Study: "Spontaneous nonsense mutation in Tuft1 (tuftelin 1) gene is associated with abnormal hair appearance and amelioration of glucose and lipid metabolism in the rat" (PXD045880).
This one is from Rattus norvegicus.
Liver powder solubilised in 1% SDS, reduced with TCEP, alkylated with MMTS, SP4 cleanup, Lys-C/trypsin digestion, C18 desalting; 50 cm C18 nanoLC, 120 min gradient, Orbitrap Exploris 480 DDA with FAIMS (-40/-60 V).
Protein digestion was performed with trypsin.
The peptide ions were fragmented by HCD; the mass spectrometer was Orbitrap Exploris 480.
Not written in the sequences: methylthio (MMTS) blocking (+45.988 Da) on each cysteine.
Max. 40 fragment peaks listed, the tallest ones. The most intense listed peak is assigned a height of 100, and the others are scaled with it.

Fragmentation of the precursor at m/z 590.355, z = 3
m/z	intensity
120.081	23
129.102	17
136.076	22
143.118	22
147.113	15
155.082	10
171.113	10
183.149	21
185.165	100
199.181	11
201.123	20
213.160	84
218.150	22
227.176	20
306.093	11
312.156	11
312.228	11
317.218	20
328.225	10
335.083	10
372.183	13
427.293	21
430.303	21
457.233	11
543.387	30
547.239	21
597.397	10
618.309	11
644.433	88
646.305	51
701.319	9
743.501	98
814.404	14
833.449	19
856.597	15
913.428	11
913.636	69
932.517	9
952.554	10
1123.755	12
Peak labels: 129.102 [y1-H2O+]; 143.118 [internal IG-CO]; 147.113 [y1+]; 155.082 [internal GP]; 171.113 [internal IG]; 185.165 [a2+]; 199.181 [internal LL-CO]; 201.123 [y2-NH3+]; 213.160 [b2+]; 218.150 [y2+]; 227.176 [internal LL]; 306.093 [internal VCG]; 312.228 [b3+]; 317.218 [y3+]; 328.225 [internal TLL]; 335.083 [internal CGAG]; 427.293 [internal IVTL]; 430.303 [y4+]; 543.387 [y5+]; 618.309 [a7+]; 644.433 [y6+]; 646.305 [b7+]; 743.501 [y7+]; 1123.755 [y11+]
Possible sequences:
- VLVCGAGPIGIVTLLVAK 99%
Mods: only the fixed ones
Source protein: Sorbitol dehydrogenase (Sord, P27867)
Position in protein: 176-193
Protein's organism: Rattus norvegicus
Neutral mass: 1768.043 Da
Residues the ladder does not order: V1-L2, C4-G7, P8-I11